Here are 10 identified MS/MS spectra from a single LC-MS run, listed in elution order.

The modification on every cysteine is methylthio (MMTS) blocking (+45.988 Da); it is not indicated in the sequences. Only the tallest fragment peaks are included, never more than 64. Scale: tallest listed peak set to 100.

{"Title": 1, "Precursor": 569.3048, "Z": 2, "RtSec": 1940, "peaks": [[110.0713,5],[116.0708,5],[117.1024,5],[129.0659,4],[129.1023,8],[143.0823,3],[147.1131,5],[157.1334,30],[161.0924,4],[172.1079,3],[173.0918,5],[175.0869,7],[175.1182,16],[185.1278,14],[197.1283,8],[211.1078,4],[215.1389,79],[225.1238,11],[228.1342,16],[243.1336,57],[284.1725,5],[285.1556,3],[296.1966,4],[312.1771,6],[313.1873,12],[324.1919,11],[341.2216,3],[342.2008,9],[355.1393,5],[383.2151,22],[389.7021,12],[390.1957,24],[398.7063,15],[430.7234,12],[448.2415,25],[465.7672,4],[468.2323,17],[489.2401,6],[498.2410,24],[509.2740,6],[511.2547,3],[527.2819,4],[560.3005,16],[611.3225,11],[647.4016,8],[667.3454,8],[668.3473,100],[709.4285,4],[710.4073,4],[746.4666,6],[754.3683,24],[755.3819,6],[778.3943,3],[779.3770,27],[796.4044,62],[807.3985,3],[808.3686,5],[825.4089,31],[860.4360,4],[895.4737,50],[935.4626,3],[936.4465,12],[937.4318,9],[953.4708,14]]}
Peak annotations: 110.0713: immonium H | 175.1182: y1 | 215.1389: a2 | 225.1238: b2-18 | 228.1342: int(VQ) | 243.1336: b2 | 285.1556: int(VQG) | 312.1771: y2 | 324.1919: b3-18 | 342.2008: b3 | 383.2151: y3 | 389.7021: y7-18^2+ | 390.1957: y7-17^2+ | 398.7063: y7^2+ | 448.2415: y8^2+ | 498.2410: y4 | 509.2740: b5-18 | 527.2819: b5 | 560.3005: p-18^2+ | 611.3225: y5 | 668.3473: y6 | 778.3943: y7-18 | 779.3770: y7-17 | 796.4044: y7 | 895.4737: y8
Assignment: EIVQGIDAHR
Conf.: 0.99
Modified residues: none
Monoisotopic mass: 1136.5938 Da
Backbone bonds with an ion: 8 of 9
Source protein: FGGY carbohydrate kinase domain-containing protein (Fggy, F1LSP9)
Location: 99-108
Order not shown by the fragments: E1-I2

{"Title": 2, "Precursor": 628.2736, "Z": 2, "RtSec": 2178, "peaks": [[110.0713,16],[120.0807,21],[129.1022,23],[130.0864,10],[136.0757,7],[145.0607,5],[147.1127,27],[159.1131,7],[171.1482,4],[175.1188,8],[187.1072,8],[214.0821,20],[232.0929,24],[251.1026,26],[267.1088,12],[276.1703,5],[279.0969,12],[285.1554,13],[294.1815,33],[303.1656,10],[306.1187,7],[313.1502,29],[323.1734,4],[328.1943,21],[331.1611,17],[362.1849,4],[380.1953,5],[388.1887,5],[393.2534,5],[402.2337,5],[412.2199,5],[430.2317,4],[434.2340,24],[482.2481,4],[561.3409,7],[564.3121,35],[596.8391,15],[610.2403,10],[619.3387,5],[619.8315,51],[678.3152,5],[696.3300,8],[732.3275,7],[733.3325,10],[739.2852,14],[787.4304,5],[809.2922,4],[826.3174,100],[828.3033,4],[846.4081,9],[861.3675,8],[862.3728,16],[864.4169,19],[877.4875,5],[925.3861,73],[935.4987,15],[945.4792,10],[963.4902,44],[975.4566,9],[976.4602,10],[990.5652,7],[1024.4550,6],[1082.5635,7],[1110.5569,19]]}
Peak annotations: 145.0607: b2 | 175.1188: y1 | 214.0821: b3-18 | 232.0929: b3 | 303.1656: a4 | 313.1502: b4-18 | 331.1611: b4 | 402.2337: a5 | 412.2199: b5-18 | 430.2317: b5 | 610.2403: y5 | 739.2852: y6 | 809.2922: y7-17 | 826.3174: y7 | 925.3861: y8 | 1024.4550: y9
Assignment: SGSVVSENTACR
Conf.: 0.99
Modified residues: only the fixed ones
Monoisotopic mass: 1254.5333 Da
Backbone bonds with an ion: 7 of 11
Source protein: Ethanolamine-phosphate phospho-lyase (Etnppl, M0R7F6)
Location: 446-457
Order not shown by the fragments: S1-G2, N8-C11

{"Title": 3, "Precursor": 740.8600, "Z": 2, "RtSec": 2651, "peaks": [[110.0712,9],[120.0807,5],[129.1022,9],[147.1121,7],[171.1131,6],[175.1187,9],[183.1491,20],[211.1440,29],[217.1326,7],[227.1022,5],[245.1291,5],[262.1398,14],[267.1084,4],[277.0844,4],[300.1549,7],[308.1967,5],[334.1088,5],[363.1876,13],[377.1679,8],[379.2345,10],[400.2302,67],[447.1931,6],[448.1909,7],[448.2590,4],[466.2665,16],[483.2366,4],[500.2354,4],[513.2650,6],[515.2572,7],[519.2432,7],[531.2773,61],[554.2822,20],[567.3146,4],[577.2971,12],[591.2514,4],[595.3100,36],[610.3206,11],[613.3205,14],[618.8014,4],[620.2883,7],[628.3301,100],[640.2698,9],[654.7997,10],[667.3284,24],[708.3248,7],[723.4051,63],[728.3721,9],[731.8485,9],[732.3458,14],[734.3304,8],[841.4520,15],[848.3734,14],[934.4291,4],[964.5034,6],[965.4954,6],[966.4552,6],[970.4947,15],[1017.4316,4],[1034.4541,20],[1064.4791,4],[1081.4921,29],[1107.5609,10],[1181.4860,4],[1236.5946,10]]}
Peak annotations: 110.0712: immonium H | 120.0807: immonium F | 175.1187: y1 | 217.1326: a2 | 245.1291: b2 | 400.2302: y3 | 515.2572: y4 | 554.2822: y9^2+ | 618.8014: y10^2+ | 640.2698: b5 | 667.3284: y11^2+ | 728.3721: y6 | 732.3458: p-17^2+ | 841.4520: y7 | 970.4947: y8 | 1081.4921: b9 | 1107.5609: y9 | 1236.5946: y10
Assignment: FPEHELNVDPQR
Conf.: 0.99
Modified residues: none
Monoisotopic mass: 1479.7106 Da
Backbone bonds with an ion: 9 of 11
Source protein: Hypoxia up-regulated protein 1 (Hyou1, Q63617)
Location: 120-131
Order not shown by the fragments: N7-V8, P10-Q11
Probable second peptide in the scan: LGEM(ox)WNNTAADDK/2 at m/z 740.82, with 147.1121: y1 | 171.1131: b2 | 262.1398: y2 | 300.1549: b3 | 377.1679: y3 | 447.1931: b4 | 519.2432: y5 | 620.2883: y6 | 734.3304: y7 | 848.3734: y8 | 1034.4541: y9 | 1181.4860: y10

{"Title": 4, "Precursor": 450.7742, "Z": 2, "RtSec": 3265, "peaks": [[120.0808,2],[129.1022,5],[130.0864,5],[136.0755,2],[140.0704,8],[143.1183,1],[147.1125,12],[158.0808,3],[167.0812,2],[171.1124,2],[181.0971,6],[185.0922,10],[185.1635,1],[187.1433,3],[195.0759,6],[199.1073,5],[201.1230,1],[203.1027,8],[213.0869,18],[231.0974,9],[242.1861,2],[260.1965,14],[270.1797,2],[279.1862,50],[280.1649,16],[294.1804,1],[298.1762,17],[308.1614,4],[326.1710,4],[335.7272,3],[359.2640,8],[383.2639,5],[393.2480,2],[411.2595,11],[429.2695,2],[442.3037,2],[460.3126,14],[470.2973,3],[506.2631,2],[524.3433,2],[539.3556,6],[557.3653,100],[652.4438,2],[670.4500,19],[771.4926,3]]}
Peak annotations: 129.1022: y1-18 | 130.0864: y1-17 | 147.1125: y1 | 171.1124: int(PT-28) | 181.0971: int(PT-18) | 199.1073: int(PT) | 201.1230: int(TV) | 203.1027: a2 | 213.0869: b2-18 | 231.0974: b2 | 242.1861: y2-18 | 260.1965: y2 | 270.1797: y5-18^2+ | 279.1862: y5^2+ | 280.1649: int(PTV-18) | 298.1762: int(PTV) | 326.1710: b3-18 | 335.7272: y6^2+ | 359.2640: y3 | 411.2595: int(LPTV) | 442.3037: y4-18 | 460.3126: y4 | 539.3556: y5-18 | 557.3653: y5 | 652.4438: y6-18 | 670.4500: y6 | 771.4926: y7
Assignment: ETLPTVLK
Conf.: 0.99
Modified residues: none
Monoisotopic mass: 899.5328 Da
Backbone bonds with an ion: 7 of 7
Order not shown by the fragments: none

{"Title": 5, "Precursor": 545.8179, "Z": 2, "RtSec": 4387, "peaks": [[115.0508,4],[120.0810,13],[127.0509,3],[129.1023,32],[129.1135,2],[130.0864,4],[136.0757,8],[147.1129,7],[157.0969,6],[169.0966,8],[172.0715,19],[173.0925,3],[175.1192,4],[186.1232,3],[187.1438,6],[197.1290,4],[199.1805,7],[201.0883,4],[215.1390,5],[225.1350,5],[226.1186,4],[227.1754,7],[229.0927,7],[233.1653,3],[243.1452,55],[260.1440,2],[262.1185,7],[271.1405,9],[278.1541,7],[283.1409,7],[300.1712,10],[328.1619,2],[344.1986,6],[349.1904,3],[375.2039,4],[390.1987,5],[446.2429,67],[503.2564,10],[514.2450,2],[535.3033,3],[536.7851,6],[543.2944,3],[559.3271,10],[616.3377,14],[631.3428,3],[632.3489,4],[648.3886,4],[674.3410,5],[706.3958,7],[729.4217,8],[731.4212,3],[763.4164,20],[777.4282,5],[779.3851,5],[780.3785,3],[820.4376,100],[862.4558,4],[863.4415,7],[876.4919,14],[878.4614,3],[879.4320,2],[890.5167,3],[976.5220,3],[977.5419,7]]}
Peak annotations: 120.0810: immonium F | 129.1135: immonium R | 175.1192: y1 | 187.1438: a2 | 197.1290: b2-18 | 215.1390: b2 | 344.1986: b3-18 | 503.2564: y4 | 616.3377: y5 | 729.4217: y6 | 876.4919: y7 | 977.5419: y8
Assignment: ITFLIAQER
Conf.: 0.90
Modified residues: none
Monoisotopic mass: 1089.6182 Da
Backbone bonds with an ion: 6 of 8
Order not shown by the fragments: A6-E8

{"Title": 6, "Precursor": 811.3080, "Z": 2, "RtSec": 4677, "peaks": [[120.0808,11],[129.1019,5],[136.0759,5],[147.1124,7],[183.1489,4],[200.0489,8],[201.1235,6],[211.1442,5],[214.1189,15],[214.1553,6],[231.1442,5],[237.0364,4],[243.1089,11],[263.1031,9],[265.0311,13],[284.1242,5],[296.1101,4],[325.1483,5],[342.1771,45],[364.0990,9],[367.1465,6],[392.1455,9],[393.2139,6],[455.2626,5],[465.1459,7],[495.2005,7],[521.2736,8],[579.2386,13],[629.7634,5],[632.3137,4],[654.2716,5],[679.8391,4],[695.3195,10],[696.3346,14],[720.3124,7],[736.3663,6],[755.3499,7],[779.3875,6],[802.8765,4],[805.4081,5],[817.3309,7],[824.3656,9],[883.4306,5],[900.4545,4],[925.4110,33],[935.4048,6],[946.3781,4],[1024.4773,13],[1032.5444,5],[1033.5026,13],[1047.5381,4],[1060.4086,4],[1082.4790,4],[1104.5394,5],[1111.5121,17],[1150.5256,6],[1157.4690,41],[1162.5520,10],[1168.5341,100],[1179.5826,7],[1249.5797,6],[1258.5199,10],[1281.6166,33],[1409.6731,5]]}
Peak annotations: 136.0759: immonium Y | 237.0364: a2 | 265.0311: b2 | 364.0990: b3 | 465.1459: b4 | 579.2386: y10^2+ | 629.7634: y11^2+ | 654.2716: y6 | 817.3309: y7 | 946.3781: y8 | 1060.4086: y9 | 1157.4690: y10 | 1258.5199: y11
Assignment: DCVTPNEYTAACSR
Conf.: 0.99
Modified residues: only the fixed ones
Monoisotopic mass: 1620.6041 Da
Backbone bonds with an ion: 7 of 13
Order not shown by the fragments: D1-C2, T9-R14

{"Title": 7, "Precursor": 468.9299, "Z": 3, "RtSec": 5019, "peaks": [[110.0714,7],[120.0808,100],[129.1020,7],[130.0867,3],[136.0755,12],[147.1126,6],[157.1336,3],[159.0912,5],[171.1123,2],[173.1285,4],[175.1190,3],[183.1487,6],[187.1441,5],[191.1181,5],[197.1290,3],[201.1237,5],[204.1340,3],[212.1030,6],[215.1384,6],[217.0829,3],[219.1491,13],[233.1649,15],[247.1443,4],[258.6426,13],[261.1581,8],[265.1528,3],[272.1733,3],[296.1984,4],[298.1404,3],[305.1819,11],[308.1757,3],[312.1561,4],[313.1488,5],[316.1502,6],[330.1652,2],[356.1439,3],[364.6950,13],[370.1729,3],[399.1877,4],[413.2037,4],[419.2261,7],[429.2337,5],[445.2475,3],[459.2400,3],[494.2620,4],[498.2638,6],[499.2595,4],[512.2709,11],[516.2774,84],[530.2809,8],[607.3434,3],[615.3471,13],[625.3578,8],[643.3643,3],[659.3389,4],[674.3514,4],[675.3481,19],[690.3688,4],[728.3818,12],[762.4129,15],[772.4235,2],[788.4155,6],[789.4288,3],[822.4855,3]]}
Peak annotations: 120.0808: immonium F | 129.1020: y1-18 | 130.0867: y1-17 | 147.1126: y1 | 173.1285: int(TV-28) | 187.1441: a2 | 197.1290: b2-18 | 201.1237: int(TV) | 204.1340: y2 | 212.1030: int(PN) | 215.1384: b2 | 217.0829: int(DT) | 219.1491: int(FV-28) | 233.1649: int(IF-28) | 247.1443: int(FV) | 258.6426: y5^2+ | 261.1581: int(IF) | 296.1984: b3-18 | 298.1404: int(TVD-18) | 305.1819: y3 | 308.1757: y6^2+ | 312.1561: int(DTI-18) | 313.1488: int(PNT) | 316.1502: int(TVD) | 330.1652: int(DTI) | 370.1729: int(PNTG) | 419.2261: y4 | 429.2337: b4 | 498.2638: y5-18 | 512.2709: b5-18 | 516.2774: y5 | 530.2809: b5 | 615.3471: y6 | 625.3578: b6-18 | 643.3643: b6 | 762.4129: y7 | 772.4235: b7-18
Assignment: LTVDTIFVPNTGK
Conf.: 0.99
Modified residues: none
Monoisotopic mass: 1403.7660 Da
Backbone bonds with an ion: 10 of 12
Source protein: Non-selective voltage-gated ion channel VDAC3 (Vdac3, Q9R1Z0)
Location: 97-109
Order not shown by the fragments: L1-T2, V3-D4

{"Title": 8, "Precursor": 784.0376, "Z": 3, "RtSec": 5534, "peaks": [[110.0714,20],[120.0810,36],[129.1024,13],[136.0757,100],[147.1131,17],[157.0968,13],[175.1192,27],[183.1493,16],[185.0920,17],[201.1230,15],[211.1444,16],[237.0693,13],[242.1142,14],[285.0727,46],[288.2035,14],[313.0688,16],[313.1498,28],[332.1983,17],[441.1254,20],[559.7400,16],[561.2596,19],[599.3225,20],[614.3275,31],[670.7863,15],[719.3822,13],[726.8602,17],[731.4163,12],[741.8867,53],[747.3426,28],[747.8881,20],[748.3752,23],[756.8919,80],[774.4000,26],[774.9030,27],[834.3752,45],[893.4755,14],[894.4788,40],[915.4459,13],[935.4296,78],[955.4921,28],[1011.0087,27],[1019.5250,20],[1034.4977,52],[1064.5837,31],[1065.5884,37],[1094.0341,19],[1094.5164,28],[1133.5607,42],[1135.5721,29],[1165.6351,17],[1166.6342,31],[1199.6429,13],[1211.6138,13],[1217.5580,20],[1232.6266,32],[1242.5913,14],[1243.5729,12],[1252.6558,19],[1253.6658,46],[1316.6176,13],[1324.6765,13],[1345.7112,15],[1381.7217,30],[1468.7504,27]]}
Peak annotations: 110.0714: immonium H | 136.0757: immonium Y | 175.1192: y1 | 201.1230: int(VT) | 285.0727: a2 | 313.0688: b2 | 441.1254: b3 | 559.7400: b9^2+ | 561.2596: y4 | 741.8867: y12^2+ | 747.3426: y5 | 834.3752: y6 | 935.4296: y7 | 955.4921: y16^2+ | 1011.0087: y17-17^2+ | 1019.5250: y17^2+ | 1034.4977: y8 | 1094.0341: y18^2+ | 1133.5607: y9 | 1217.5580: b10 | 1232.6266: y10 | 1316.6176: b11 | 1345.7112: y11
Assignment: YCQLENAHLVVVTSWEEQR
Conf.: 0.99
Modified residues: only the fixed ones
Monoisotopic mass: 2349.0882 Da
Backbone bonds with an ion: 13 of 18
Source protein: Asialoglycoprotein receptor 1 (Asgr1, P02706)
Location: 180-198
Order not shown by the fragments: L4-A7, E16-Q18

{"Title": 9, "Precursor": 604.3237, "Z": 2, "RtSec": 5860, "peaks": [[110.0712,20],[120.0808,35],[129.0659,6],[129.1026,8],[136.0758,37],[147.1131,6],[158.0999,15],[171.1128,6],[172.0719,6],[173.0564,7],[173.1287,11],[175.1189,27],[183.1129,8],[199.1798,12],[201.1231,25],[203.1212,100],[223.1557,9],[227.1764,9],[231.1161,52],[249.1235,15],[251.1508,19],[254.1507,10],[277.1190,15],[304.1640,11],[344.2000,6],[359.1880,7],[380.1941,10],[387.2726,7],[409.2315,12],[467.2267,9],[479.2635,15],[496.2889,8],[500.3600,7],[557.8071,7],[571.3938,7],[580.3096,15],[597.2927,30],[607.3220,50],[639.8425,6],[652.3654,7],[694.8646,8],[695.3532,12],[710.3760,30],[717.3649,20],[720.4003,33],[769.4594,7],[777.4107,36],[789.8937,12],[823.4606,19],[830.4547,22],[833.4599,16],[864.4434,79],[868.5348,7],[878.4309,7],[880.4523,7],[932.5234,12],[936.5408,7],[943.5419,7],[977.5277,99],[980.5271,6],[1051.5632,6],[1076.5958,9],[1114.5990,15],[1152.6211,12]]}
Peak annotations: 175.1189: y1 | 203.1212: a2 | 231.1161: b2 | 344.2000: b3 | 387.2726: y3 | 500.3600: y4 | 571.3938: y5 | 777.4107: y7 | 864.4434: y8 | 977.5277: y9 | 1076.5958: y10
Assignment: MVLSGCAIIVR
Conf.: 0.99
Modified residues: only the fixed ones
Monoisotopic mass: 1206.6287 Da
Backbone bonds with an ion: 8 of 10
Source protein: Staphylococcal nuclease domain-containing protein 1 (Snd1, Q66X93)
Location: 25-35
Order not shown by the fragments: G5-C6, I9-V10

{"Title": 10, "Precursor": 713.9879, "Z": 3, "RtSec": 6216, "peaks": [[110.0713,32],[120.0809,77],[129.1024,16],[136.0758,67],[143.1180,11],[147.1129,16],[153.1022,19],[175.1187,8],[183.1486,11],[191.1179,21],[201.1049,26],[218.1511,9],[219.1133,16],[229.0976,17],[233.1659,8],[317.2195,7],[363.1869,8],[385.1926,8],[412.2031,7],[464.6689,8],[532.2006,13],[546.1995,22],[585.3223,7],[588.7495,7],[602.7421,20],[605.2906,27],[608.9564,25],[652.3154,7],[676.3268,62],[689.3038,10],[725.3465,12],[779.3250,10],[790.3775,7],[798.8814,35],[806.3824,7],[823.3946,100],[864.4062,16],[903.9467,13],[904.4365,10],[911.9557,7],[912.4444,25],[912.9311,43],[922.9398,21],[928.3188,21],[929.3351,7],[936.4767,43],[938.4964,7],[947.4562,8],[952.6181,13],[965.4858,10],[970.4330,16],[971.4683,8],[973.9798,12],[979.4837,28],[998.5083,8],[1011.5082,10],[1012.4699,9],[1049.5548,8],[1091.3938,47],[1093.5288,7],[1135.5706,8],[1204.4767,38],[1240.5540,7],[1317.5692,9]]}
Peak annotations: 110.0713: immonium H | 120.0809: immonium F | 129.1024: y1-18 | 136.0758: immonium Y | 147.1129: y1 | 191.1179: int(FA-28) | 219.1133: int(FA) | 363.1869: y3 | 412.2031: y7^2+ | 464.6689: b8^2+ | 546.1995: b9^2+ | 602.7421: b10^2+ | 605.2906: y5 | 676.3268: y6 | 779.3250: b7 | 823.3946: y7 | 928.3188: b8 | 936.4767: y8 | 1049.5548: y9 | 1091.3938: b9 | 1204.4767: b10 | 1317.5692: b11
Assignment: DPNDHTVCYLLFANQSEK
Conf.: 0.99
Modified residues: only the fixed ones
Monoisotopic mass: 2138.9401 Da
Backbone bonds with an ion: 9 of 17
Source protein: NADH-cytochrome b5 reductase 3 (Cyb5r3, P20070)
Location: 197-214
Order not shown by the fragments: D1-V7, N14-Q15, S16-E17

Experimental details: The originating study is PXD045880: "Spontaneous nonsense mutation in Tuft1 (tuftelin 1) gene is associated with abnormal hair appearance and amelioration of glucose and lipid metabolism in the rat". The sample analysed here came from Rattus norvegicus. The sample: strain: BXH6 recombinant inbred; material: liver; genotype: Tuft1 nonsense mutant. Proteolytic enzyme: trypsin. Setup: Orbitrap Exploris 480, HCD.